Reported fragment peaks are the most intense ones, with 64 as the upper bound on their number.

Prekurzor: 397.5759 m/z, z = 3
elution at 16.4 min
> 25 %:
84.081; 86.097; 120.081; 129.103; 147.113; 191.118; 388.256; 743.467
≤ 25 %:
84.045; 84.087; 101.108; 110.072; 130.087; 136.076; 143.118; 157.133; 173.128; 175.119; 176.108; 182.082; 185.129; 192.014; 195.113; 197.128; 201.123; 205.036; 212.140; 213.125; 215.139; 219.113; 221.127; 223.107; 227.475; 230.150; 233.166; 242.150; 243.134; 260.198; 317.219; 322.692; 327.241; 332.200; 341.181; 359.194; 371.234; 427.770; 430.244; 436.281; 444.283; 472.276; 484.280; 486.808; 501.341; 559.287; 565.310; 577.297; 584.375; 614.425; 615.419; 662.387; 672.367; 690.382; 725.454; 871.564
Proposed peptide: AFTKELIAGLK
Reliability: 0.99
Modified residues: none
Chemical formula: C56H95N13O15
Intensity explained: 89%
Bond coverage: 9 of 10
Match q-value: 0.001
Observed mass: 1189.706 Da
Matched peaks: 84.045 [immonium E-H2O]; 84.081 [immonium K-NH3]; 86.097 [immonium L/I]; 101.108 [immonium K]; 120.081 [immonium F]; 129.103 [y(1)-H2O]; 130.087 [y(1)-NH3]; 147.113 [y(1)]; 157.133 [int. IA-CO]; 185.129 [int. IA]; 191.118 [a(2)]; 212.140 [int. TK-H2O]; 215.139 [int. EL-CO]; 219.113 [b(2)]; 230.150 [int. TK]; 242.150 [int. IAG]; 243.134 [int. EL]; 260.198 [y(2)]; 317.219 [y(3)]; 341.181 [int. TKE-H2O]; 359.194 [int. TKE]; 388.256 [y(4)]; 427.770 [y(8)-NH3^2+]; 430.244 [b(4)-H2O]; 436.281 [y(8)^2+]; 472.276 [int. TKEL]; 486.808 [y(9)^2+]; 501.341 [y(5)]; 559.287 [b(5)-H2O]; 577.297 [b(5)]; 614.425 [y(6)]; 662.387 [a(6)]; 672.367 [b(6)-H2O]; 690.382 [b(6)]; 725.454 [y(7)-H2O]; 743.467 [y(7)]; 871.564 [y(8)]

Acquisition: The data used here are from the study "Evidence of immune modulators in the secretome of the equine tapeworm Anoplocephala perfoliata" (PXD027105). Adult equine tapeworms were maintained in vitro and their secretome was fractionated by size exclusion chromatography into extracellular vesicles (EVs) and EV-depleted excretory-secretory products (ESP). Proteomics profiled whole EVs, trypsin-shaved EV surface proteins and EV-depleted ESP to identify putative immune modulators, searched against a new de novo transcriptome. Proteins were cut into peptides with trypsin. MS used: Q Exactive HF.